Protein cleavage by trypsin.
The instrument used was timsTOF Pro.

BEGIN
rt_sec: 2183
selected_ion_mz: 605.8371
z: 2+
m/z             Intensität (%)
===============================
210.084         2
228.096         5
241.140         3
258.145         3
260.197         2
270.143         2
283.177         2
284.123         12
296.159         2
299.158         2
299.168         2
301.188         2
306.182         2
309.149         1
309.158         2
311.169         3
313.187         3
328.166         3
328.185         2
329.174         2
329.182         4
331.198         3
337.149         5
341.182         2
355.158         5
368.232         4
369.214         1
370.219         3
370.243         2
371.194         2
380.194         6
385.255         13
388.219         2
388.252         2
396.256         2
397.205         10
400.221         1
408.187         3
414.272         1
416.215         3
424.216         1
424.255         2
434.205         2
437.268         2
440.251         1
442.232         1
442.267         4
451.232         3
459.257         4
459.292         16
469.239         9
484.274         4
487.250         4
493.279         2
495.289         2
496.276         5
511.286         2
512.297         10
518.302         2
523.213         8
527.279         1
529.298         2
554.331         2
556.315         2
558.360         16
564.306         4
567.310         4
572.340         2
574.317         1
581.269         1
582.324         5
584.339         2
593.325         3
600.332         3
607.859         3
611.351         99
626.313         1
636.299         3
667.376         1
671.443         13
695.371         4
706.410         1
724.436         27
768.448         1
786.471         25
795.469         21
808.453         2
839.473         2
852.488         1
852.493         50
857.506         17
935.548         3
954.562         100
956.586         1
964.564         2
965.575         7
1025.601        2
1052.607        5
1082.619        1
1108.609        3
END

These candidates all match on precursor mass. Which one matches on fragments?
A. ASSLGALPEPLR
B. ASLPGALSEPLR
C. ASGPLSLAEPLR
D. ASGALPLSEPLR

A

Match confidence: 0.90
Assigned peaks:
611.351: y5
852.493: y8
724.436: y6
795.469: y7
385.255: y3
469.239: b6-H2O
965.575: y9
228.096: b3-H2O
582.324: b7-H2O
1052.607: y10
487.250: b6
368.232: y3-NH3
459.257: a6
329.182: int. SLGA
600.332: b7
258.145: int. SLG
416.215: b5
572.340: a7
341.182: b4-H2O
388.219: a5
Another precursor seems to contribute: EGAPADLVAQLK, 2+, precursor 606.33. Ions: y2 260.197, b4 355.158, y3 388.252, y4 459.292, y5 558.360, y6 671.443, y7 786.471, y8 857.506, y9 954.562, y10 1025.601, y11 1082.619